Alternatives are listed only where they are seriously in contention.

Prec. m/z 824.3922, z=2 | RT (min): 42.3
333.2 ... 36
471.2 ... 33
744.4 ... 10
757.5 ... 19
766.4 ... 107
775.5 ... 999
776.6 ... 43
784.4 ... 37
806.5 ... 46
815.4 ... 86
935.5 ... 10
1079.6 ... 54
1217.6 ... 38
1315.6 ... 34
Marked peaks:
- 333.2: y3
- 935.5: y9
- 1079.6: y11
- 1315.6: b11
- 471.2: b3-H3PO4
- 1217.6: b11-H3PO4
- 775.5: precursor-H3PO4(2+)
- 815.4: precursor-H2O(2+)
Shortlist: {"[+229.1629]-TAS[+79.9663]GSSVTSLDGTR": 0.45, "[+229.1629]-T[+79.9663]ASGSSVTSLDGTR": 0.15}
The site of the modification is ambiguous.
Neutral mass: 1646.770 Da

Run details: Derived from Homo sapiens. Experimental condition: fraction: 5. The peptides result from digestion with trypsin. Data were collected with CID fragmentation on Orbitrap Fusion Lumos. Fragment tolerance: 0.5 m/z.